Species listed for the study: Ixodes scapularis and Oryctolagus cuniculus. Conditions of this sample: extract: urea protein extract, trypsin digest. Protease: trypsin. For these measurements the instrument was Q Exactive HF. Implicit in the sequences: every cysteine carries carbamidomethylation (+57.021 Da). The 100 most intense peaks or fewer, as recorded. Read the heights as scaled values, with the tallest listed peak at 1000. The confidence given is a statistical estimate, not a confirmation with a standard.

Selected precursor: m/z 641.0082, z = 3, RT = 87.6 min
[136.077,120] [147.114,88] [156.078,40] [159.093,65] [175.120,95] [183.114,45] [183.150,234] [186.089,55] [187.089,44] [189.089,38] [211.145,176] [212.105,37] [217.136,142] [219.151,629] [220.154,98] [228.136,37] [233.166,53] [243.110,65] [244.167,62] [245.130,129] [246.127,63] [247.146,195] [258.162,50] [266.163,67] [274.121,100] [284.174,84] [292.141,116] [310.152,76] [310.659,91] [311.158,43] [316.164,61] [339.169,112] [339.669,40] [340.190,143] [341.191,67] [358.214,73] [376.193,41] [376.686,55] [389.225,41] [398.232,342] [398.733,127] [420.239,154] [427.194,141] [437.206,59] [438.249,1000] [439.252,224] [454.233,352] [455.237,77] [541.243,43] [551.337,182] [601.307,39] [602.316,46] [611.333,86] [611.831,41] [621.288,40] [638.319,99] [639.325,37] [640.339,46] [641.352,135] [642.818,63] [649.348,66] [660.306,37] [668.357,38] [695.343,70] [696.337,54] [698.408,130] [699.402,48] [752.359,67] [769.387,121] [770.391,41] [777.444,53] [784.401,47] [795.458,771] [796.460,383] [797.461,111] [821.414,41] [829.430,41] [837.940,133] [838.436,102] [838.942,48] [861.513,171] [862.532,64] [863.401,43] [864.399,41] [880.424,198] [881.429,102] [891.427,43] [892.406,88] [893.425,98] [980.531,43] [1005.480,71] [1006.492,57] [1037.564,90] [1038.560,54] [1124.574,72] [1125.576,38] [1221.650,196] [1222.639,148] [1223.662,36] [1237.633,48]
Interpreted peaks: 147.114 (y1), 183.150 (int. PL-28), 186.089 (int. GQ), 211.145 (int. PL), 212.105 (int. NP), 217.136 (int. FP-28), 219.151 (a2), 220.154 (a2 isotope), 243.110 (int. GGQ), 245.130 (int. FP), 247.146 (b2), 266.163 (y2-18), 284.174 (y2), 292.141 (int. PGH), 340.190 (int. PLE), 341.191 (int. PLE isotope), 358.214 (int. FPL), 398.232 (y7^2), 398.733 (y7^2 isotope), 420.239 (y4-18), 427.194 (int. PSGGQ), 438.249 (y4), 439.252 (y4 isotope), 454.233 (int. PLEN), 455.237 (int. PLEN isotope), 551.337 (y5), 602.316 (y12-18^2), 611.333 (y12^2), 611.831 (y12^2 isotope), 638.319 (int. PLENPS), 639.325 (int. PLENPS isotope), 649.348 (int. PFLPGH), 668.357 (y13^2), 698.408 (y6), 795.458 (y7), 796.460 (y7 isotope), 797.461 (y7 2nd isotope), 829.430 (y16-17^2), 837.940 (y16^2), 838.436 (y16^2 isotope), 838.942 (y16^2 2nd isotope), 980.531 (y9), 1037.564 (y10), 1038.560 (y10 isotope), 1221.650 (y12)
Peptide candidates:
#1 VFPLENPSGGQPFLPGHK, probability 0.99
Chemical formula: C90H133N23O24 | Calculated mass: 1919.9894 Da | Precursor mass error: +7.0 ppm | Backbone bonds with an ion: 11 of 17 | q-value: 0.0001 | Source protein: Uncharacterized protein (8036643, B7Q6K2) | Position in protein: 186-203 | Neutral mass: 1920.003 Da | Residues the ladder does not order: V1-F2, P3-E5, P7-S8, G10-Q11, P15-G16